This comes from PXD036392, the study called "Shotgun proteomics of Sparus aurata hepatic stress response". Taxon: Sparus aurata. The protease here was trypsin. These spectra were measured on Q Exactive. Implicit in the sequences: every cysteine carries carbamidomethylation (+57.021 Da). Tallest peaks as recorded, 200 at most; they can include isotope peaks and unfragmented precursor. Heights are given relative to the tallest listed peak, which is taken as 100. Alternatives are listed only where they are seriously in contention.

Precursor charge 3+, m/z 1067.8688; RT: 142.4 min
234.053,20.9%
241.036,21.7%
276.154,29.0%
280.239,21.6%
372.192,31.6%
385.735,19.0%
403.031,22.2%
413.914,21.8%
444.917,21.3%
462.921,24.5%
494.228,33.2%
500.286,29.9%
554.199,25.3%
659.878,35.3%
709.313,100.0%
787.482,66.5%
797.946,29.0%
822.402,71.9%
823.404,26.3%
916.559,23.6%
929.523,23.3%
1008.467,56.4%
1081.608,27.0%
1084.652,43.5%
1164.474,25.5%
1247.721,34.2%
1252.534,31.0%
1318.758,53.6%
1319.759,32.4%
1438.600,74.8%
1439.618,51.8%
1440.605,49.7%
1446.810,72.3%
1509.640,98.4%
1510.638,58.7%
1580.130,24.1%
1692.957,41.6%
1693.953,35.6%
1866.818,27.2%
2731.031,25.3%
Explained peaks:
y2 +EK: 276.15
y4 +SM: 494.23
y6 +SQ: 709.31
y7 +I: 822.40
y9 +GE: 1008.47
y11 +DE: 1252.53
y13 +GE: 1438.60
y14 +A: 1509.64
b7: 787.48
b10 +PTV: 1084.65
b11 +Y: 1247.72
b12 +A: 1318.76
b12 2+: 659.88
b13 +Q: 1446.81
b15 +FV: 1692.96
y17-NH3: 1866.82
b5-H2O: 500.29
b7-NH3 2+: 385.74
y7 13C: 823.40
b12 13C: 1319.76
y14 13C: 1510.64
b15 13C: 1693.95
Best hit: GFSLLLRPTVYAQFVAGEDEGEISQSMEK (fairly confident)
Molecular formula: C142H221N35O47S
Theoretical neutral mass: 3200.5700 Da
Share of listed intensity explained: 69%
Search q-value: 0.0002
Protein's organism: Sparus aurata
Order not fixed by the main ion series: G1-R7, P8-V10, F14-V15, G17-E18, D19-E20, G21-E22, S24-Q25, S26-M27, E28-K29